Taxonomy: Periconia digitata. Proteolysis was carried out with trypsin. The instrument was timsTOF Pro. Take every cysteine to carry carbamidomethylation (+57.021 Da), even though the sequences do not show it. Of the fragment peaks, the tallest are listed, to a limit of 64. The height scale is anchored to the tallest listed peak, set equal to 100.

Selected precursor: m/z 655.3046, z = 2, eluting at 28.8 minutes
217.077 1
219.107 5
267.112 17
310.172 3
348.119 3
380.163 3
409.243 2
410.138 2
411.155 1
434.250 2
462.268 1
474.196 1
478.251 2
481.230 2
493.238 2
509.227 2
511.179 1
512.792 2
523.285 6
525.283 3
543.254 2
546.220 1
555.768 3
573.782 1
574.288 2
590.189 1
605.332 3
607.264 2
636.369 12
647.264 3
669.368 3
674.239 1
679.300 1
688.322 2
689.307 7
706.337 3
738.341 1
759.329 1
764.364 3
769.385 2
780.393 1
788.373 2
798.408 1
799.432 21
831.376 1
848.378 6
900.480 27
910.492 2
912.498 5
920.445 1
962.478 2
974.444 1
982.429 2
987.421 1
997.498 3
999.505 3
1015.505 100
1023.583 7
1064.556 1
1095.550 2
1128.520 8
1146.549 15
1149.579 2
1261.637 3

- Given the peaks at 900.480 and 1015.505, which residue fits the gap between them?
  Observed difference: 115.025. Matching residue: aspartate (D). Residue mass: 115.027.

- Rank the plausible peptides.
  YMDTYLNVYK
Confidence: 0.99

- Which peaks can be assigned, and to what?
  267.112 is a2, 310.172 is y2, 348.119 is internal-MDT, 409.243 is y3, 410.138 is b3, 511.179 is b4, 523.285 is y4, 573.782 is y9++, 636.369 is y5, 674.239 is b5, 799.432 is y6, 900.480 is y7, 982.429 is b8-H2O, 997.498 is y8-H2O, 1015.505 is y8, 1146.549 is y9

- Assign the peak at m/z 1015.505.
  Peak at m/z 1015.505, assigned y8: the last 8 residues (DTYLNVYK), charge 1+.

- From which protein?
  Acetyl-coenzyme A synthetase (PDIGIT_LOCUS1017, A0A9W4XPM5), residues 503 to 512.